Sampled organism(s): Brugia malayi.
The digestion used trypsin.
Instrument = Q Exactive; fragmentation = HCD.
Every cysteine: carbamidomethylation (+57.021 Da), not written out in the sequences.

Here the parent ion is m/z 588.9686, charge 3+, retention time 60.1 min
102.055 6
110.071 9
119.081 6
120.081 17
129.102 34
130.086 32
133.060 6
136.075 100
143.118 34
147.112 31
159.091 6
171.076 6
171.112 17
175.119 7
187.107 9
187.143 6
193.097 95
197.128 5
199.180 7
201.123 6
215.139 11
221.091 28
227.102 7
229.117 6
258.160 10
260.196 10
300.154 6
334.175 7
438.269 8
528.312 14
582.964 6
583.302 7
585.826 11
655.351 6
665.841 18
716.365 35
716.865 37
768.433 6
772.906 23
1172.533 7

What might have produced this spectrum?
GYLTCN[+0.9840]GRPESGVLIK (confidence 98%)

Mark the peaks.
102.055 E immonium
129.102 y1-H2O
130.086 y1-NH3
136.075 Y immonium
147.112 y1
187.143 y3²⁺
193.097 a2
197.128 int LT-H2O
215.139 int LT
221.091 b2
227.102 int PE
260.196 y2
334.175 b3
528.312 y10²⁺
582.964 precursor-H2O³⁺
583.302 precursor-H2O³⁺ iso1
585.826 y11²⁺
665.841 y12²⁺
716.365 y13²⁺
716.865 y13²⁺ iso1
772.906 y14²⁺

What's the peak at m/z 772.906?
m/z 772.906 = y14²⁺; the last 14 residues (LTCNGRPESGVLIK), charge 2+.

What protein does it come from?
Bm2684 (bma-ttr-5.1, A0A0K0J707), residues 34 to 49.

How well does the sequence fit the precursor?
Expected m/z 588.9698; deviation -2.1 ppm.

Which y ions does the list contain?
y1, y2, y3, y10, y11, y12, y13 and y14.